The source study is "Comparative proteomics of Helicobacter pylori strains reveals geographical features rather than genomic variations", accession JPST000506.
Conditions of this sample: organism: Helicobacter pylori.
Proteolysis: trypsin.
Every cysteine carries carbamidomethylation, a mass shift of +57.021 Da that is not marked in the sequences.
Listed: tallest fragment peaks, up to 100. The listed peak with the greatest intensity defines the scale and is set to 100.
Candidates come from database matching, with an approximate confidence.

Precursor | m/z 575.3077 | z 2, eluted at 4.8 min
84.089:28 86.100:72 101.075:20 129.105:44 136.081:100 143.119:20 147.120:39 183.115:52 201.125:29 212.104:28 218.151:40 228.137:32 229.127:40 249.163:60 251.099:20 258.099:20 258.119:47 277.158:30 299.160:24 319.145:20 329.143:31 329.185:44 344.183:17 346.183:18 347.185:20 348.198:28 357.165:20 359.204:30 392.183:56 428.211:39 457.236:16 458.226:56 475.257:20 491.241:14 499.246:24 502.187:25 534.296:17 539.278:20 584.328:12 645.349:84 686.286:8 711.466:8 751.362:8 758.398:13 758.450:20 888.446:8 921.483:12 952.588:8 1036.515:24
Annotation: 218.151: y2+, 347.185: y3+, 475.257: y4+, 645.349: y6+, 758.450: y7+, 921.483: y8+, 1036.515: y9+, 229.127: b2+, 392.183: b3+, 129.105: y1-H2O+, 329.185: y3-H2O+, 457.236: y4-H2O+, 458.226: y4-NH3+, 201.125: a2+, 329.143: int(QEA), 348.198: int(YLA), 428.211: int(AVQE)
Assignment: LDYLAVQEAK (0.99)
Elemental formula: C52H84N12O17; Theoretical neutral mass: 1148.6077 Da; Error: -6.0 ppm; Intensity explained: 41%; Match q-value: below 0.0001; Order taken from the database: A5-V6, A9-K10